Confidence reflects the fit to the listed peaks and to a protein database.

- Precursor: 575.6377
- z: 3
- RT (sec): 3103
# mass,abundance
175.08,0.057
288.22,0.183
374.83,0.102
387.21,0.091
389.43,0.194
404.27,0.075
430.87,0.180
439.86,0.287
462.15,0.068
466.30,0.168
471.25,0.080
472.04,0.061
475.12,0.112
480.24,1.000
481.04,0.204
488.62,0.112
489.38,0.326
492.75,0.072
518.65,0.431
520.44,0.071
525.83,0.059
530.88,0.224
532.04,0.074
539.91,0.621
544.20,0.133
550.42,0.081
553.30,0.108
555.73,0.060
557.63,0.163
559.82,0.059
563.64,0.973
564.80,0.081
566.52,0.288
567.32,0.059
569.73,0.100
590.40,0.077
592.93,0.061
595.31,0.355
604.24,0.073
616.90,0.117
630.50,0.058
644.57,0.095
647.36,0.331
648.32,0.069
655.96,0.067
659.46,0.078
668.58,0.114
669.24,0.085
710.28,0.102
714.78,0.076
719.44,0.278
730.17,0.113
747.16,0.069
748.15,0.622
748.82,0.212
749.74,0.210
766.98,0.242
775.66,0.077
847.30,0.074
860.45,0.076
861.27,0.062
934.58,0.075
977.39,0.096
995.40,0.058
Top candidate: [TMTpro]-GLNSDSVTEETLR (0.99)
Formula: C65[13C]7H122N18[15N]2O28; Backbone bonds with an ion: 8 of 12; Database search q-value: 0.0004; Protein: Carbamoyl-phosphate synthase [ammonia], mitochondrial (Cps1, Q8C196); Position in protein: 893-905; Residues the ladder does not order: G1-D5
Explained peaks:
mz,ion
175.08,y1
288.22,y2
374.83,y6^2+
389.43,y3
430.87,b6-18^2+
439.86,b6^2+
489.38,b7^2+
518.65,y4
530.88,b8-18^2+
539.91,b8^2+
569.73,prec-18^3+
595.31,b9-18^2+
616.90,y11-18^2+
647.36,y5
648.32,y5 isotope
659.46,b4-17
669.24,b10^2+
719.44,b11^2+
766.98,b12-18^2+
860.45,b6-18
934.58,y8

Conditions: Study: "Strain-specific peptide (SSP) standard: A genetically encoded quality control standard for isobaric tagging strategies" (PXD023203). The analysed material came from Mus musculus. Sample details: material: liver; mixed channels: liver from 8 mouse strains (129S1/SvImJ, A/J, C57BL/6J, CAST/EiJ, NOD/ShiLtJ, NZO/HlLtJ, PWK/PhJ, WSB/EiJ). The digest was prepared with trypsin. Recorded with CID fragmentation (instrument: Orbitrap Eclipse). Fragment masses are of low resolution, good to about 0.5 m/z.